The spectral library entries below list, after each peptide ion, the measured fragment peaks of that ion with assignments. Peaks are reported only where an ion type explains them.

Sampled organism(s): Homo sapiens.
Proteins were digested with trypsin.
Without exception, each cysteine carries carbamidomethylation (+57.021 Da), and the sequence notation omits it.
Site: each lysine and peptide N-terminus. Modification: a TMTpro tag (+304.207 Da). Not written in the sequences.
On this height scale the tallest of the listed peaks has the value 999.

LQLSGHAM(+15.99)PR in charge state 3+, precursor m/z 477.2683
[101.07] 297 (Imm-Q)
[110.07] 933 (Imm-H)
[112.09] 59 (Imm-R-NH3)
[167.09] 109 (internal GH-CO)
[175.12] 163 (y1)
[181.11] 33 (internal HA-CO)
[195.09] 102 (internal GH)
[209.10] 66 (internal HA)
[255.14] 202 (y2-NH3)
[264.11] 33 (internal SGH-H2O)
[266.12] 60 (internal GHA)
[272.17] 235 (y2)
[282.12] 74 (internal SGH)
[305.21] 238 (whole tag)
[342.67] 36 (y6^2)
[353.16] 68 (internal SGHA)
[355.21] 190 (y3-CH4SO)
[390.30] 290 (a1)
[418.30] 999 (b1)
[419.21] 56 (y3)
[426.25] 595 (y4-CH4SO)
[490.24] 212 (y4)
[518.36] 93 (a2)
[546.36] 975 (b2)
[563.30] 412 (y5-CH4SO)
[620.33] 460 (y6-CH4SO)
[627.30] 148 (y5)
[631.45] 52 (a3)
[659.44] 154 (b3)
[684.32] 77 (y6)
[707.36] 635 (y7-CH4SO)
[746.47] 88 (b4)
[771.36] 125 (y7)
[785.48] 47 (b5-H2O)
[803.49] 147 (b5)
[820.44] 199 (y8-CH4SO)
[884.44] 34 (y8)
[912.56] 101 (a6)
[940.55] 71 (b6)
[948.50] 120 (y9-CH4SO)
Estimated confidence: 0.99

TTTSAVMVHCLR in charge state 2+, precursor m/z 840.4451
[110.07] 950 (Imm-H)
[158.09] 189 (y1-NH3)
[175.12] 999 (y1)
[237.13] 156 (internal VH)
[246.13] 177 (internal CL-CO)
[274.12] 150 (internal CL)
[288.20] 172 (y2)
[298.10] 608 (internal HC)
[305.21] 598 (whole tag)
[368.18] 153 (internal MVH)
[378.27] 191 (a1)
[397.17] 239 (internal VHC)
[406.26] 801 (b1)
[411.18] 168 (internal HCL)
[431.21] 330 (y3-NH3)
[448.23] 316 (y3)
[507.31] 302 (b2)
[568.27] 648 (y4-NH3)
[585.29] 542 (y4)
[608.35] 134 (b3)
[616.84] 152 (b9^2)
[667.34] 268 (y5-NH3)
[684.36] 260 (y5)
[695.39] 252 (b4)
[766.43] 770 (b5)
[798.38] 185 (y6-NH3)
[815.41] 362 (y6)
[865.50] 888 (b6)
[914.46] 314 (y7)
[985.51] 338 (y8)
[996.54] 565 (b7)
[1072.54] 394 (y9)
[1095.61] 398 (b8)
[1173.59] 412 (y10)
[1274.64] 584 (y11)
Estimated confidence: 0.99

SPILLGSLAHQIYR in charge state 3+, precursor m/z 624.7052
[110.07] 246 (Imm-H)
[136.08] 45 (Imm-Y)
[175.12] 147 (y1)
[183.15] 74 (internal PI-CO)
[209.10] 87 (internal AH)
[211.14] 55 (internal PI)
[240.13] 64 (internal LGS-H2O)
[258.15] 39 (internal LGS)
[266.12] 99 (internal HQ)
[305.21] 41 (whole tag)
[321.16] 65 (y2-NH3)
[324.23] 37 (internal PIL)
[337.16] 72 (internal AHQ)
[358.70] 124 (y5^2)
[364.25] 31 (a1)
[392.25] 601 (b1)
[394.21] 43 (y6^2)
[450.25] 44 (internal LAHQ)
[451.27] 114 (y3)
[522.78] 35 (y9^2)
[561.31] 36 (y4-H2O)
[574.39] 232 (a3)
[579.33] 234 (y4)
[602.38] 999 (b3)
[687.47] 70 (a4)
[699.36] 28 (y5-NH3)
[715.47] 522 (b4)
[716.38] 245 (y5)
[787.42] 309 (y6)
[828.55] 42 (b5)
[885.57] 44 (b6)
[900.51] 82 (y7)
[954.60] 58 (b7-H2O)
[972.61] 32 (b7)
[987.53] 108 (y8)
[1027.53] 39 (y9-NH3)
[1044.56] 476 (y9)
[1157.64] 217 (y10)
[1270.73] 74 (y11)
Estimated confidence: 0.99

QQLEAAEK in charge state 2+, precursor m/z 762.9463
[102.06] 33 (Imm-E)
[305.21] 492 (whole tag)
[371.19] 49 (internal QLE)
[405.28] 269 (a1)
[433.27] 999 (b1)
[451.32] 654 (y1)
[533.34] 182 (a2)
[561.33] 758 (b2)
[580.36] 355 (y2)
[634.37] 53 (y3-NH3)
[646.42] 185 (a3)
[651.40] 419 (y3)
[674.42] 469 (b3)
[722.44] 455 (y4)
[775.46] 125 (a4)
[786.44] 41 (b4-NH3)
[803.46] 692 (b4)
[833.47] 80 (y5-H2O)
[846.50] 61 (a5)
[851.48] 293 (y5)
[874.50] 481 (b5)
[917.54] 39 (a6)
[945.53] 321 (b6)
[964.56] 161 (y6)
[1074.58] 243 (b7)
[1092.62] 117 (y7)
Estimated confidence: 0.99

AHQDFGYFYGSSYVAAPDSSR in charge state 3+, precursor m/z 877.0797
[101.07] 98 (Imm-Q)
[110.07] 120 (Imm-H)
[112.09] 28 (Imm-R-NH3)
[120.08] 228 (Imm-F)
[136.08] 445 (Imm-Y)
[158.09] 45 (y1-NH3)
[175.12] 153 (y1)
[193.10] 23 (internal GY-CO)
[213.09] 59 (internal PD)
[221.09] 42 (internal GY)
[223.11] 35 (internal SY-CO)
[244.09] 38 (internal QD)
[251.10] 29 (internal SY)
[262.15] 36 (y2)
[283.14] 97 (internal YF-CO)
[300.12] 50 (internal PDS)
[305.21] 31 (whole tag)
[311.14] 43 (internal YF)
[320.12] 50 (internal DFG)
[331.17] 29 (y3-H2O)
[348.26] 44 (a1)
[349.18] 467 (y3)
[368.16] 42 (internal FGY)
[376.25] 242 (b1)
[447.18] 24 (y4-NH3)
[485.32] 121 (a2)
[513.31] 328 (b2)
[544.24] 101 (y5-NH3)
[613.37] 51 (a3)
[615.27] 29 (y6-NH3)
[632.30] 137 (y6)
[641.37] 265 (b3)
[738.39] 36 (b4-H2O)
[756.40] 777 (b4)
[802.41] 128 (y8)
[875.47] 180 (a5)
[903.46] 205 (b5)
[932.49] 34 (a6)
[942.47] 62 (b6-H2O)
[960.49] 999 (b6)
[965.47] 64 (y9)
[1052.50] 55 (y10)
[1095.55] 325 (a7)
[1121.52] 208 (y11-H2O)
[1123.55] 38 (b7)
[1139.53] 40 (y11)
[1196.56] 104 (y12)
[1242.62] 51 (a8)
[1270.62] 75 (b8)
[1359.62] 41 (y13)
Estimated confidence: 0.99